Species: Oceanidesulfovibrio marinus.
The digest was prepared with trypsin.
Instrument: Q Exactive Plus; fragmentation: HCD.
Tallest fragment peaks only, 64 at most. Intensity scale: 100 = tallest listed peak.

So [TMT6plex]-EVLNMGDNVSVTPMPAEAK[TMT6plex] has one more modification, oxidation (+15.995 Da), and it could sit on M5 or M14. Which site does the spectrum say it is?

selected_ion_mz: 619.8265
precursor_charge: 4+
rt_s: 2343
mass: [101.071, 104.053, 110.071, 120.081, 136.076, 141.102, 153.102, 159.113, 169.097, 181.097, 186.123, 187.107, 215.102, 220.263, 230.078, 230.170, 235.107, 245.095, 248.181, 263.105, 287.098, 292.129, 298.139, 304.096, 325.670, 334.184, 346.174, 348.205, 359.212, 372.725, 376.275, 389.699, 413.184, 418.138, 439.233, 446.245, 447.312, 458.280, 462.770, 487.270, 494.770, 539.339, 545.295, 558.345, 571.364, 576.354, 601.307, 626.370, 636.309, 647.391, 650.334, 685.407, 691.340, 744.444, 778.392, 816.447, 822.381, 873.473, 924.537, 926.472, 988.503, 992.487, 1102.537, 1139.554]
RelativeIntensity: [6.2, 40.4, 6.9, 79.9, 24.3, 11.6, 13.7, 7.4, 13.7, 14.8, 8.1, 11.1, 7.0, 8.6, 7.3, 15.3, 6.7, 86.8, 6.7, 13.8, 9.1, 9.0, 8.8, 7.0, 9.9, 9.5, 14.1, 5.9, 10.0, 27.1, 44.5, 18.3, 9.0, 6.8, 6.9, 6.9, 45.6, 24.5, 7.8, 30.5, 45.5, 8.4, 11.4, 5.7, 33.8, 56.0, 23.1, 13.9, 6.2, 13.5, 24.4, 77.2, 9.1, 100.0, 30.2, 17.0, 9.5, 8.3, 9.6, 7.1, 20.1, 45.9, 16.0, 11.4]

The site is M14, that is, [TMT6plex]-EVLNMGDNVSVTPM[Oxidation]PAEAK[TMT6plex]. Localization to M14 is in line with y_7^2 at 494.770, b_5 at 816.447 and b_7 at 988.503; localization to M5 is not.

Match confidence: 99%
Fragment matches: {"y_1 +K[TMT6plex]": 376.275, "y_2 +A": 447.312, "y_3 +E": 576.354, "y_4 +A": 647.391, "y_5 +P": 744.444, "y_5^2": 372.725, "y_6^2 +M[Oxidation]": 446.245, "y_7^2 +P": 494.770, "y_8^2 +T": 545.295, "b_1 +[TMT6plex]-E": 359.212, "b_2 +V": 458.280, "b_3 +L": 571.364, "b_4 +N": 685.407, "b_5 +M": 816.447, "b_6 +G": 873.473, "b_7 +D": 988.503, "b_8 +N": 1102.537, "y_3-18": 558.345, "y_7-64": 924.537, "y_7-64^2": 462.770, "internal PA-28": 141.102, "internal VS-28": 159.113, "internal PA": 169.097, "internal VS": 187.107, "internal DN": 230.078, "internal PM[Oxidation]": 245.095, "internal GDN": 287.098, "internal PAE": 298.139, "internal MGD": 304.096, "internal PM[Oxidation]PA": 413.184, "internal NMGD": 418.138, "imm M": 104.053, "intact tag": 230.170}